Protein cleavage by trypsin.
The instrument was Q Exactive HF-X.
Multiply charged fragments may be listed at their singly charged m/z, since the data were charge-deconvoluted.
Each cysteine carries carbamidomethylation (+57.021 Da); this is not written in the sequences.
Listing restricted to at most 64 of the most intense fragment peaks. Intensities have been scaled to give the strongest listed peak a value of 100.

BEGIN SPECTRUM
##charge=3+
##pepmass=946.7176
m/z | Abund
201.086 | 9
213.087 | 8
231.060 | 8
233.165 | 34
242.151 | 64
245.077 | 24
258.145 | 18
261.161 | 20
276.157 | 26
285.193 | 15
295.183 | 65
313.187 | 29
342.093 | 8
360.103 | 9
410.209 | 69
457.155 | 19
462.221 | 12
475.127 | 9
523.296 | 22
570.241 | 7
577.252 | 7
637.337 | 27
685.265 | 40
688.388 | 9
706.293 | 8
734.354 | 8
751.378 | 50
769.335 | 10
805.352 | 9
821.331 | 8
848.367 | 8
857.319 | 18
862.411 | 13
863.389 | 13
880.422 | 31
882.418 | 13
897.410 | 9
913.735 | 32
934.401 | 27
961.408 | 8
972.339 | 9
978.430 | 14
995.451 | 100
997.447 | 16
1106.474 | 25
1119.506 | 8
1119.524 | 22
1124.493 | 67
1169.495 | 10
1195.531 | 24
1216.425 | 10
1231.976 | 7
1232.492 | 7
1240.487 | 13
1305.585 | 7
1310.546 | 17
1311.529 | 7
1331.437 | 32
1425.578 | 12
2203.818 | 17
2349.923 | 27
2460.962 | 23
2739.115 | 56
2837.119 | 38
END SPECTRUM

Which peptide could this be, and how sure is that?
VAAAPDEDLDGDDEDDAEDENNIDNR[+6.0201]
ID confidence: 0.99

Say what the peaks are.
- y2, 295.183
- y3, 410.209
- y4, 523.296
- y5, 637.337
- y6, 751.378
- y7, 880.422
- y8, 995.451
- y9, 1124.493
- y10, 1195.531
- y11, 1310.546
- y12, 1425.578
- b3, 242.151
- b4, 313.187
- b8, 769.335
- b9, 882.418
- b10, 997.447
- b12, 1169.495
- y6-NH3, 734.354
- y7-H2O, 862.411
- y7-NH3, 863.389
- y8-NH3, 978.430
- y9-H2O, 1106.474
- a4, 285.193
- int. AE, 201.086
- int. PD, 213.087
- int. DD, 231.060
- int. DE, 245.077
- int. DED-H2O, 342.093
- int. DED, 360.103
- int. PDED, 457.155
- int. DDED, 475.127
- int. PDEDL, 570.241
- int. PDEDLD, 685.265

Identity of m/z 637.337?
The signal at m/z 637.337 is annotated y5: the last 5 residues (NIDNR), charge 1+.

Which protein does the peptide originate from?
EKC/KEOPS complex subunit GON7 (GON7, Q9BXV9), residues 60 to 85.

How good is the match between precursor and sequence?
The deviation from the calculated m/z of 946.7182 is -0.6 ppm.